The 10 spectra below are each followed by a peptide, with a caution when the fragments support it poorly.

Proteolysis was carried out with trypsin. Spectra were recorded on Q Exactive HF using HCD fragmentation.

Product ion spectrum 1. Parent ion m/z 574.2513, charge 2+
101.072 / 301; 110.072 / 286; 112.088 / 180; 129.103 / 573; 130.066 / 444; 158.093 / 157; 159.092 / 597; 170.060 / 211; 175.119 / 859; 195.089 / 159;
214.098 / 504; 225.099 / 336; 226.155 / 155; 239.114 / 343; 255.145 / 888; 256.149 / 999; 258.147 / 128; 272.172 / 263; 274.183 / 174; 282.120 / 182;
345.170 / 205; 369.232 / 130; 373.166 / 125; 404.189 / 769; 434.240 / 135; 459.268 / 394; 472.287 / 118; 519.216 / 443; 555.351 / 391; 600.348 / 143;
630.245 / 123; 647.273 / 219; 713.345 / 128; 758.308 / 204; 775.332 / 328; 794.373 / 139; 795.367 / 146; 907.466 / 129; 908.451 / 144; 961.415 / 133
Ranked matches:
1. WWQQN[Deamidated]GGDR (confident)
Formula: C50H66N16O16 | Error: +3.3 ppm | Residues whose order the peaks leave open: G6-D8
Fragment assignments: 101.072 (Imm-Q), 112.088 (Imm-R-NH3), 158.093 (y_1-NH3), 159.092 (Imm-W), 175.119 (y_1), 345.170 (a_2), 373.166 (b_2), 404.189 (y_4), 519.216 (y_5), 630.245 (y_6-NH3), 647.273 (y_6), 758.308 (y_7-NH3), 775.332 (y_7), 961.415 (y_8)

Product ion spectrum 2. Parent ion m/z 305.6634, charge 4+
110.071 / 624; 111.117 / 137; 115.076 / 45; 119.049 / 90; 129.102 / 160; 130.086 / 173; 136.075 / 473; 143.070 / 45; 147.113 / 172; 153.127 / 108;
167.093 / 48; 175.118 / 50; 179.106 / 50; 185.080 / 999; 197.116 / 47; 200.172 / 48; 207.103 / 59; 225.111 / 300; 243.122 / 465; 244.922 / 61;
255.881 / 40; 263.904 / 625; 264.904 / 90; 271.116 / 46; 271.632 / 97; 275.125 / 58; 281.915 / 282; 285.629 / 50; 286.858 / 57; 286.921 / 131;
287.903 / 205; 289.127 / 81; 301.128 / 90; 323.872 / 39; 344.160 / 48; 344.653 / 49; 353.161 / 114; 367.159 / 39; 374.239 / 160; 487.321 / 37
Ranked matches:
1. YHHTGHIGGIK (leaning)
Fragment assignments: 110.071 (Imm-H), 129.102 (y_1-H2O), 130.086 (y_1-NH3), 136.075 (Imm-Y), 147.113 (y_1), 301.128 (b_2), 367.159 (b_6^2), 374.239 (y_4), 487.321 (y_5)

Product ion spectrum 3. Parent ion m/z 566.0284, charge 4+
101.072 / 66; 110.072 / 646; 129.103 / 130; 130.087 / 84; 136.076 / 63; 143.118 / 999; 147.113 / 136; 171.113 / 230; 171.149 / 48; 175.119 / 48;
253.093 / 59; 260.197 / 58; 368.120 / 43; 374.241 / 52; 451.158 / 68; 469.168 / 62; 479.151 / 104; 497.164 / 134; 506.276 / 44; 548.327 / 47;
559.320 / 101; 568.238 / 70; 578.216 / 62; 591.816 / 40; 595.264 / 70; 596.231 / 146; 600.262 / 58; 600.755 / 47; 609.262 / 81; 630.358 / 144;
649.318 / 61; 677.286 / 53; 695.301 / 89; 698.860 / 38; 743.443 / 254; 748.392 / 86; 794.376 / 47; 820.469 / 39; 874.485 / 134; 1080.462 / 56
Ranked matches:
1. AVEDDHVVVDGNHMLAGQNLK (confident)
Formula: C95H153N29O33S | Error: -2.7 ppm | Peptide ends: one end was not made by the enzyme | Residues whose order the peaks leave open: A1-V2, E3-V7, D10-N12, G17-Q18
Fragment assignments: 101.072 (Imm-Q), 110.072 (Imm-H), 129.103 (y_1-H2O), 130.087 (y_1-NH3), 143.118 (a_2), 147.113 (y_1), 171.113 (b_2), 253.093 (internal DH), 260.197 (y_2), 368.120 (internal DDH), 374.241 (y_3), 497.164 (internal EDDH), 506.276 (y_9^2), 559.320 (y_5), 630.358 (y_6), 649.318 (y_12^2), 698.860 (y_13^2), 743.443 (y_7), 748.392 (y_14^2), 874.485 (y_8)

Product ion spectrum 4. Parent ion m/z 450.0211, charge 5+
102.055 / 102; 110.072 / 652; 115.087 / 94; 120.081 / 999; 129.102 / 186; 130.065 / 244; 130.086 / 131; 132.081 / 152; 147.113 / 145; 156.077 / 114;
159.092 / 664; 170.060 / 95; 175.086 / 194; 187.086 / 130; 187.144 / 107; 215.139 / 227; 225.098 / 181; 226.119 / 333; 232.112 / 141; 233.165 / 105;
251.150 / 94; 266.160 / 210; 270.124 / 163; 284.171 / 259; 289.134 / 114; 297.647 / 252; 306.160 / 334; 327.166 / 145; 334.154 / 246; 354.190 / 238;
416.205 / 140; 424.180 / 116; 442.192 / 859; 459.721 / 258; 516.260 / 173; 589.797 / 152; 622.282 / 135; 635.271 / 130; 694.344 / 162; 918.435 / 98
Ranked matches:
1. PQTDPTLEWFLSHC[Carbamidomethyl]HIHK (confident)
Formula: C102H148N28O28S | Error: -2.1 ppm | Residues whose order the peaks leave open: P1-Q2, P5-W9, C14-I16
Fragment assignments: 102.055 (Imm-E), 110.072 (Imm-H), 120.081 (Imm-F), 129.102 (y_1-H2O), 130.086 (y_1-NH3), 147.113 (y_1), 159.092 (Imm-W), 187.144 (internal TL-CO), 215.139 (internal TL), 225.098 (internal SH), 226.119 (b_2), 251.150 (internal HI), 266.160 (y_2-H2O), 284.171 (y_2), 306.160 (internal WF-CO), 327.166 (b_3), 334.154 (internal WF), 416.205 (y_6^2), 424.180 (b_4-H2O), 442.192 (b_4), 459.721 (y_7^2), 516.260 (y_8^2), 589.797 (y_9^2), 622.282 (b_6-H2O), 694.344 (y_5), 918.435 (y_7)

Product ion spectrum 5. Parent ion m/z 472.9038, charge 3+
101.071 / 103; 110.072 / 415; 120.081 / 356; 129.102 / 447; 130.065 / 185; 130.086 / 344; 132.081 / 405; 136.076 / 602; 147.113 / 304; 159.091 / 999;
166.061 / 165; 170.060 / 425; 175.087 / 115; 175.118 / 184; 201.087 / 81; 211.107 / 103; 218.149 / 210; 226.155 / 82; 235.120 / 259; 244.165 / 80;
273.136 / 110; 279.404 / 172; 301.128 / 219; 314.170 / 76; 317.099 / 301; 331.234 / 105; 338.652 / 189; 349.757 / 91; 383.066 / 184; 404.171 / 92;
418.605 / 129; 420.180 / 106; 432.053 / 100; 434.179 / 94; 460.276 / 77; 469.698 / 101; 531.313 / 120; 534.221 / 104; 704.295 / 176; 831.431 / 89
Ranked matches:
1. WPHYHYAELAK selected as M+2 (confident)
Formula: C69H91N17O16 | Residues whose order the peaks leave open: W1-Y4, H5-Y6
Fragment assignments: 110.072 (Imm-H), 129.102 (y_1-H2O), 130.086 (y_1-NH3), 136.076 (Imm-Y), 147.113 (y_1), 159.091 (Imm-W), 218.149 (y_2), 314.170 (internal AEL), 331.234 (y_3), 460.276 (y_4), 531.313 (y_5), 831.431 (y_7)

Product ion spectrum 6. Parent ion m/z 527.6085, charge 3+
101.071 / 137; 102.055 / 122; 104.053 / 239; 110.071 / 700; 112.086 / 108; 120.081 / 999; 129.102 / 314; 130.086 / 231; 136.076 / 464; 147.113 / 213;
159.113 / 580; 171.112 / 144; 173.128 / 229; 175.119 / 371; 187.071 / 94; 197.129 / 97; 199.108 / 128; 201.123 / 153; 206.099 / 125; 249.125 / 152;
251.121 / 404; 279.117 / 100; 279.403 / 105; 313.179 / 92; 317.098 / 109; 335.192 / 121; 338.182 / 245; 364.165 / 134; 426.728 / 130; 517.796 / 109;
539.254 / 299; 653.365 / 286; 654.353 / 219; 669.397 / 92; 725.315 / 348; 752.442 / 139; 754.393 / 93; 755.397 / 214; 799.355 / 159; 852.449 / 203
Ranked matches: no confident match

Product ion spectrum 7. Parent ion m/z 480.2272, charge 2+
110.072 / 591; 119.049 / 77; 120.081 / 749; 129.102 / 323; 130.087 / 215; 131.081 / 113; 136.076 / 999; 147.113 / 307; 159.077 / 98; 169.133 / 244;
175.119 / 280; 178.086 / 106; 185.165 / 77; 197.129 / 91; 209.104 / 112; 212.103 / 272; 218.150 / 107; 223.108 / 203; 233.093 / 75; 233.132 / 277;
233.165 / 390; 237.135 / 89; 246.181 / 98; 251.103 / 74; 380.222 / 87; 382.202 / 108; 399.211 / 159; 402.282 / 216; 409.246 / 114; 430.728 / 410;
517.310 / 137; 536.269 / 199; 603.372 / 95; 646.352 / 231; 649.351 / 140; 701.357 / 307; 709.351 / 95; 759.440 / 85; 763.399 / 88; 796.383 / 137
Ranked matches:
1. YSANN[Deamidated]YVK (tentative)
2. YSAN[Deamidated]NYVK (tentative)
Localization is not certain.
Fragment assignments for the leading candidate: 129.102 (y_1-H2O), 130.087 (y_1-NH3), 136.076 (Imm-Y), 147.113 (y_1), 223.108 (a_2), 233.093 (b_2-H2O), 246.181 (y_2), 251.103 (b_2), 409.246 (y_3), 709.351 (y_6), 796.383 (y_7)

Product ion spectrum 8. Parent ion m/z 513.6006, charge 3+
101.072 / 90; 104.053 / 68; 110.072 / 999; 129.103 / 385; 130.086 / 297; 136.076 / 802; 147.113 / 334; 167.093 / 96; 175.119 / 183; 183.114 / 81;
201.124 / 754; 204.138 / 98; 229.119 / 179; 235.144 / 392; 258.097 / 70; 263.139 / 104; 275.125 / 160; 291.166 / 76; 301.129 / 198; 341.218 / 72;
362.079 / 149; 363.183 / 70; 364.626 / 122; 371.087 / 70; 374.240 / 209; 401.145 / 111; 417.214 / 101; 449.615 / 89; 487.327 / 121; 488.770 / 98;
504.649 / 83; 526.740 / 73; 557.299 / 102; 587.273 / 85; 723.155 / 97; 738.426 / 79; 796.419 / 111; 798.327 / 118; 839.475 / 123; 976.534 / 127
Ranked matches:
1. VYYHHTGH[Carbamidomethyl]IGGIK (leaning)
Fragment assignments: 110.072 (Imm-H), 129.103 (y_1-H2O), 130.086 (y_1-NH3), 136.076 (Imm-Y), 147.113 (y_1), 235.144 (a_2), 263.139 (b_2), 275.125 (internal HH), 301.129 (internal YH), 341.218 (internal IGGI), 374.240 (y_4), 487.327 (y_5), 488.770 (y_9^2), 526.740 (b_8^2), 557.299 (y_10^2), 738.426 (y_7), 839.475 (y_8), 976.534 (y_9)

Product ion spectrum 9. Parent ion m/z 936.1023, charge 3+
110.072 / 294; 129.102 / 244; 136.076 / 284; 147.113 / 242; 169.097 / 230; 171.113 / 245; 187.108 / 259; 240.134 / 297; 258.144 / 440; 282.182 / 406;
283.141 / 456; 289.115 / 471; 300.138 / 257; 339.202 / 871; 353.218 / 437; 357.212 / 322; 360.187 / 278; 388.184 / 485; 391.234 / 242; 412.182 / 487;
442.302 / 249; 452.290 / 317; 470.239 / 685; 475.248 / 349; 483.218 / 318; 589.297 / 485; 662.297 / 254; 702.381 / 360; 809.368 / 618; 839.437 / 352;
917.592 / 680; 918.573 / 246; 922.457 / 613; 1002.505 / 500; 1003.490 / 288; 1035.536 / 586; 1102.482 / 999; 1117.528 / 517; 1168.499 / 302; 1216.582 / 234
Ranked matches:
1. LGISVMPANEAGC[Carbamidomethyl]C[Carbamidomethyl]GAVDYHLNAQEK selected as M+2 (fairly confident)
Formula: C117H186N34O40S3 | Residues whose order the peaks leave open: L1-G2, I3-M6, P7-A16, A23-E25
Fragment assignments: 110.072 (Imm-H), 129.102 (y_1-H2O), 136.076 (Imm-Y), 147.113 (y_1), 171.113 (b_2), 258.144 (y_2-H2O), 283.141 (internal PAN), 300.138 (internal MPA), 353.218 (b_4-H2O), 357.212 (internal GISV), 412.182 (internal PANE), 452.290 (b_5-H2O), 475.248 (y_4), 483.218 (internal PANEA), 589.297 (y_5), 702.381 (y_6), 839.437 (y_7), 1002.505 (y_8), 1102.482 (y_20^2), 1117.528 (y_9), 1216.582 (y_10)

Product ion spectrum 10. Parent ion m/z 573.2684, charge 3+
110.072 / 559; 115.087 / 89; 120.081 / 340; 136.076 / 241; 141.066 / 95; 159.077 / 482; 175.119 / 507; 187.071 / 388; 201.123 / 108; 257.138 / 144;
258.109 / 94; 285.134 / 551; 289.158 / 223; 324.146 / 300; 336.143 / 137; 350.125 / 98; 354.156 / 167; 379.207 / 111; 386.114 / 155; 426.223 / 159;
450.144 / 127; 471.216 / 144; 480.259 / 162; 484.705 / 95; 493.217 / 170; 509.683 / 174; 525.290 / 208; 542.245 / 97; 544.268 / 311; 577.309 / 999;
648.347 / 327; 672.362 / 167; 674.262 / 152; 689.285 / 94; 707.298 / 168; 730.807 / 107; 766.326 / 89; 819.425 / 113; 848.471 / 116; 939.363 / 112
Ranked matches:
1. VUH[Carbamidomethyl]GPTVASLAPTFGR (doubtful)
2. [Carbamidomethyl]-VUHGPTVASLAPTFGR (doubtful)
Localization is not certain.
Fragment assignments for the leading candidate: 110.072 (Imm-H), 120.081 (Imm-F), 175.119 (y_1), 289.158 (y_5^2), 379.207 (y_3), 480.259 (y_4), 577.309 (y_5), 648.347 (y_6), 939.363 (b_9-H2O)